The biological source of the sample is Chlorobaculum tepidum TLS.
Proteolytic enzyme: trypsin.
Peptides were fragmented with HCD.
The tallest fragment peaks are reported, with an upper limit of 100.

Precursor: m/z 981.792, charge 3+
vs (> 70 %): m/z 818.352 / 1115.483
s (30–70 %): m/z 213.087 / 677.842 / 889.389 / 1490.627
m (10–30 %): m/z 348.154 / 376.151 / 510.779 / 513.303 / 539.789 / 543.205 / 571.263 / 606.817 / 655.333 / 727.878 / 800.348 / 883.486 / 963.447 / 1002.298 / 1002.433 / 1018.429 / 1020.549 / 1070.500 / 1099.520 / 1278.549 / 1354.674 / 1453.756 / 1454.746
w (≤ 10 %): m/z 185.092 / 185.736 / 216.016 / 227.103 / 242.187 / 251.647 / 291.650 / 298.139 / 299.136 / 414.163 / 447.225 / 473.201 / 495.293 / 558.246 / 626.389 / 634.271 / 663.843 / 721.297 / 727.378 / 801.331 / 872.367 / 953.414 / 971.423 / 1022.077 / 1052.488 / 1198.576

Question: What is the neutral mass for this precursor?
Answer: 2942.354 Da, found by subtracting 1.00728 from the m/z and multiplying the difference by 3.

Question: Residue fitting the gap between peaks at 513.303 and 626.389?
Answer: Difference 113.086, in line with leucine or isoleucine (L/I) (residue mass 113.084).

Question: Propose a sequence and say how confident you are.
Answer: AAIKELQEHGYNVPDYPEAPSNDEEK
How sure: 0.99
Not ruled out: none

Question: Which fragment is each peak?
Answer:
634.271  y5
721.297  y6
818.352  y7
889.389  y8
1018.429  y9
1115.483  y10
558.246  y10^2
1278.549  y11
1490.627  y13
513.303  b5
626.389  b6
883.486  b8
1020.549  b9
510.779  b9^2
1354.674  b12
677.842  b12^2
1453.756  b13
727.378  b13^2
800.348  y7-18
801.331  y7-17
872.367  y8-17
953.414  y17-18^2
495.293  b5-18
185.092  internal PS
213.087  internal PD
227.103  internal PE
242.187  internal IK
298.139  internal PEA
299.136  internal PSN
376.151  internal PDY
414.163  internal PSND
473.201  internal PDYP
543.205  internal PSNDE
727.878  b13^2 13C

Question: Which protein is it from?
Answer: Isocitrate dehydrogenase [NADP] (icd, Q8KFH5), residues 96 to 121.

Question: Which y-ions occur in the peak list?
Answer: y5, y6, y7, y8, y9, y10, y11 and y13.

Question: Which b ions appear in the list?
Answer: b5, b6, b8, b9, b12 and b13.

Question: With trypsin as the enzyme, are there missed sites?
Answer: 1: after K4.